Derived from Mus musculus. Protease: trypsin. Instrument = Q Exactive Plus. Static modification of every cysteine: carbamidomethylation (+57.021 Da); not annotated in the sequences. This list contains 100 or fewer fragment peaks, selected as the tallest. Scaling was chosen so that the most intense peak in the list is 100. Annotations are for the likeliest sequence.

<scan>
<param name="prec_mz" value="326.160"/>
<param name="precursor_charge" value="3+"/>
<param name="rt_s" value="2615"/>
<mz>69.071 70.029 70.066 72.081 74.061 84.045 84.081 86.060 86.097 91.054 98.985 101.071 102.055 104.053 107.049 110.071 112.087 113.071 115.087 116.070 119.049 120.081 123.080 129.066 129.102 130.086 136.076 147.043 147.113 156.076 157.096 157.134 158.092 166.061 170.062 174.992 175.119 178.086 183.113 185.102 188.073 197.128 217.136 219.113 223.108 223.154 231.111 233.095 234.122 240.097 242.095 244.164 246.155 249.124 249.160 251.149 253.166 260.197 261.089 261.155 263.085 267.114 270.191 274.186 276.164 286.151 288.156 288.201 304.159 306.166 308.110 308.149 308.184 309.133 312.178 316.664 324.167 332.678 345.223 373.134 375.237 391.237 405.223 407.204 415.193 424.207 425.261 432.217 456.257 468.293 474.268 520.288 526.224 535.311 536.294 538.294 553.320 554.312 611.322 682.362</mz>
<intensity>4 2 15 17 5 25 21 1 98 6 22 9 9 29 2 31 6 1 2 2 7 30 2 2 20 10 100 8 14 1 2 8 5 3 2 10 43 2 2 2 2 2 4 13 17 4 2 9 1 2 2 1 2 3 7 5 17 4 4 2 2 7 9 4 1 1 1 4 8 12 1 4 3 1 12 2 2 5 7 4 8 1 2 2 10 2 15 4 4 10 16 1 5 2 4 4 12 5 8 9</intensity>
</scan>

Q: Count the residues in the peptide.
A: It contains 7 residues.

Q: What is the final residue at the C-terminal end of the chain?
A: R (arginine).

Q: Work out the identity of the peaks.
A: 175.119 -> y1 +R, 312.178 -> y2 +H, 425.261 -> y3 +L, 553.320 -> y4 +Q, 682.362 -> y5 +E, 407.204 -> y6^2 +M, 158.092 -> y1-NH3, 535.311 -> y4-H2O, 536.294 -> y4-NH3, 332.678 -> y5-H2O^2, 267.114 -> a2, 223.154 -> internal-LH-CO, 233.095 -> internal-ME-CO, 251.149 -> internal-LH, 261.089 -> internal-ME, 84.045 -> immonium E-H2O, 86.097 -> immonium L/I, 101.071 -> immonium Q, 102.055 -> immonium E, 104.053 -> immonium M, 110.071 -> immonium H, 112.087 -> immonium R-NH3, 136.076 -> immonium Y

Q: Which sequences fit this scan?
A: YMEQLHR - 0.99